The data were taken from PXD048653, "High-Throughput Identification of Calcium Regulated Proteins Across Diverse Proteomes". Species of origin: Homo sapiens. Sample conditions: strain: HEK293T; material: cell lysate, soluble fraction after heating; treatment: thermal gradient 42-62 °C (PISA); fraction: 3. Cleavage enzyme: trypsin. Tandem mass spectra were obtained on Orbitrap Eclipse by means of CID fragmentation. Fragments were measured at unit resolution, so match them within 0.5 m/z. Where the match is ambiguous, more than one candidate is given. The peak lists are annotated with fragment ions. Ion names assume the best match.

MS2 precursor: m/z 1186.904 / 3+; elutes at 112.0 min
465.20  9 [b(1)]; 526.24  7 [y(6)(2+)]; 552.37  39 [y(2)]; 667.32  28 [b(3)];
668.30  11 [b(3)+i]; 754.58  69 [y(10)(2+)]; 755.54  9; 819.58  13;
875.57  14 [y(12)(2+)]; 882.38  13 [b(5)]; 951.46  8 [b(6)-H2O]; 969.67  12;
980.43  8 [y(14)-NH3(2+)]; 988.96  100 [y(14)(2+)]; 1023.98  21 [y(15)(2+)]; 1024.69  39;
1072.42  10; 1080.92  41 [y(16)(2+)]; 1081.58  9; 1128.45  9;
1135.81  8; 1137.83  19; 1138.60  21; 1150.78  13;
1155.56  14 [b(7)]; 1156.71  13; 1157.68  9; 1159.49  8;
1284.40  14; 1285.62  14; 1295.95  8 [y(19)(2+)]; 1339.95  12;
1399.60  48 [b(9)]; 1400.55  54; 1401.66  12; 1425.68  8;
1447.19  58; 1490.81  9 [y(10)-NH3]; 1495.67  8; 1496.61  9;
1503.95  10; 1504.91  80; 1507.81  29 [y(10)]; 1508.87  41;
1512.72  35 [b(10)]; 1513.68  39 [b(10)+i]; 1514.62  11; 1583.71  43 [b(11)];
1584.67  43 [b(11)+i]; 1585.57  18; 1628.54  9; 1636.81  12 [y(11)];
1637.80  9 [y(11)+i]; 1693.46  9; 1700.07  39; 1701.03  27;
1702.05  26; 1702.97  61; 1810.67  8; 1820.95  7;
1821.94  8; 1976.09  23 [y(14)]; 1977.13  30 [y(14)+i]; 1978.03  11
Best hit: (tmtpro)-C(cam)SDSQSWEDIAPEIEPC(cam)AENRLDTK(tmtpro), very high
Modifications: a TMTpro tag on the N-terminus, carbamidomethylation on C1, carbamidomethylation on C17 and a TMTpro tag on K25
Molecular formula: C137[13C]14H238N36[15N]4O54S2
Intensity explained: 49%
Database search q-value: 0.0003
Protein: TP53-binding protein 1 (TP53BP1, Q12888)
Species: Homo sapiens
Neutral mass: 3557.690 Da
Order taken from the database: S2-D3, S4-Q5, E8-D9, P12-E13, P16-E19, N20-D23, T24-K25